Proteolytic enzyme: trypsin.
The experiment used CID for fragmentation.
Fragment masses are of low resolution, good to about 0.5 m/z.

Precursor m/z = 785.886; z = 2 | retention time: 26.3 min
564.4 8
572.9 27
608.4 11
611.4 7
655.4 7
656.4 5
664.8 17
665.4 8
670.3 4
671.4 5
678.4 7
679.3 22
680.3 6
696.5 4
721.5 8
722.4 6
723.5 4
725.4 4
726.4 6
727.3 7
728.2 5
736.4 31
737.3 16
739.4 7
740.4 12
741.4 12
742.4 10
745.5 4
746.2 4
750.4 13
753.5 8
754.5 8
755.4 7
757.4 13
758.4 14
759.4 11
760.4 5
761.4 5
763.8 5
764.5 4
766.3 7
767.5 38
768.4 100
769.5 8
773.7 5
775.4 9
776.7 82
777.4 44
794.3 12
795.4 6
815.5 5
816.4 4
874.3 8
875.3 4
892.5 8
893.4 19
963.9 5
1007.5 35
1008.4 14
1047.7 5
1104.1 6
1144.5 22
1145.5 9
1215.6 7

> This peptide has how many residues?
14 amino acid residues.

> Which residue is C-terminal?
That is arginine (R).

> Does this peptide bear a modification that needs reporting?
No reportable modification.

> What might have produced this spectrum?
EILAHNVDTNMSAR
ID confidence: 0.99

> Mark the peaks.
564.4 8 b5
572.9 27 y10^2
608.4 11 y11^2
611.4 7 unassigned
655.4 7 unassigned
656.4 5 unassigned
664.8 17 y12^2
665.4 8 unassigned
670.3 4 unassigned
671.4 5 unassigned
678.4 7 b6
679.3 22 y6
680.3 6 y6 iso1
696.5 4 unassigned
721.5 8 unassigned
722.4 6 unassigned
723.5 4 unassigned
725.4 4 unassigned
726.4 6 unassigned
727.3 7 unassigned
728.2 5 unassigned
736.4 31 unassigned
737.3 16 unassigned
739.4 7 unassigned
740.4 12 unassigned
741.4 12 unassigned
742.4 10 unassigned
745.5 4 unassigned
746.2 4 unassigned
750.4 13 unassigned
753.5 8 unassigned
754.5 8 unassigned
755.4 7 unassigned
757.4 13 unassigned
758.4 14 unassigned
759.4 11 unassigned
760.4 5 unassigned
761.4 5 unassigned
763.8 5 unassigned
764.5 4 unassigned
766.3 7 unassigned
767.5 38 unassigned
768.4 100 unassigned
769.5 8 unassigned
773.7 5 unassigned
775.4 9 unassigned
776.7 82 p-18^2
777.4 44 unassigned
794.3 12 y7
795.4 6 y7 iso1
815.5 5 unassigned
816.4 4 unassigned
874.3 8 unassigned
875.3 4 unassigned
892.5 8 b8
893.4 19 y8
963.9 5 unassigned
1007.5 35 y9
1008.4 14 y9 iso1
1047.7 5 unassigned
1104.1 6 unassigned
1144.5 22 y10
1145.5 9 y10 iso1
1215.6 7 y11

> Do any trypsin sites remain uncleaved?
No.

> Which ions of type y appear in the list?
y6, y7, y8, y9, y10, y11 and y12.